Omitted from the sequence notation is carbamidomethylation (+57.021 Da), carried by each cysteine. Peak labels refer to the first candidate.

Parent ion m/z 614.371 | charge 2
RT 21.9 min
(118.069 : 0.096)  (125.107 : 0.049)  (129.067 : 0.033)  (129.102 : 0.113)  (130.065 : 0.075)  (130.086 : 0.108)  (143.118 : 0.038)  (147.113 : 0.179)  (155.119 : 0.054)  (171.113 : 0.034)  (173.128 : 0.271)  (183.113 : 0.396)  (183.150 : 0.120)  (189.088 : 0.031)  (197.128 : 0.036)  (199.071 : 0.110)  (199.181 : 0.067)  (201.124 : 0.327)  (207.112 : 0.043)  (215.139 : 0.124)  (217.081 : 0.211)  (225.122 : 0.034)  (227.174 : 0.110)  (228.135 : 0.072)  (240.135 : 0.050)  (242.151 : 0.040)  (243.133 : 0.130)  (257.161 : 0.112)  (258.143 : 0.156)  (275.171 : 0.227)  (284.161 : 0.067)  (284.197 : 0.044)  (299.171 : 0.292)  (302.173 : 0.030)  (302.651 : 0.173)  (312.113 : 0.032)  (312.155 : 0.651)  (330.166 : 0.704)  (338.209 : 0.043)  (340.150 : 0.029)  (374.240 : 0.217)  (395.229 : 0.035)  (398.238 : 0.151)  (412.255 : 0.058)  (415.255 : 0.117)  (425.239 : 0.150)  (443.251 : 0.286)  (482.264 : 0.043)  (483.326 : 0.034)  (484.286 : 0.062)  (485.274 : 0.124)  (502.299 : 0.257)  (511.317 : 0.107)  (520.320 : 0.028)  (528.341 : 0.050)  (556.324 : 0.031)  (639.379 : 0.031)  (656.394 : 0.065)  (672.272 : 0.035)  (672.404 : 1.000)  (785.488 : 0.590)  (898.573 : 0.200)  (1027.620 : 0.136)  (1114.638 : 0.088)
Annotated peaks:
y1 147.113
y2 275.171
y3 374.240
y4 502.299
y6 672.404
y7 785.488
y8 898.573
y9 1027.620
y10 1114.638
b2 201.124
b3 330.166
b4 443.251
y1-18 129.102
y1-17 130.086
y2-18 257.161
y2-17 258.143
y4-18 484.286
y4-17 485.274
b2-18 183.113
b3-18 312.155
b4-18 425.239
a2 173.128
a3 302.173
a4 415.255
int. LG-28 143.118
int. LG 171.113
int. SE-28 189.088
int. SE-18 199.071
int. LL-28 199.181
int. EL-28 215.139
int. SE 217.081
int. EL-18 225.122
int. LL 227.174
int. QV 228.135
int. IQ 242.151
int. EL 243.133
int. LLG 284.197
int. GIQ 299.171
int. GIQV 398.238
int. LGIQ 412.255
Peptide candidates: {"LSELLGIQVQK": 0.99}
Mods: none
Calculated mass: 1226.7234 Da
Explained intensity: 86%
Bonds covered: 9 of 10
Precursor neutral mass: 1226.727 Da
Order not shown by the fragments: G6-I7

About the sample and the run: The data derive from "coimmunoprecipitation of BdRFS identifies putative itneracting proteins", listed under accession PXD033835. The biological source of the sample is Brachypodium distachyon. Sample details: material: leaf; health: healthy; extract: co-immunoprecipitation eluate, in-gel trypsin digest. The proteins underwent trypsin digestion. Acquired on Q Exactive HF with HCD.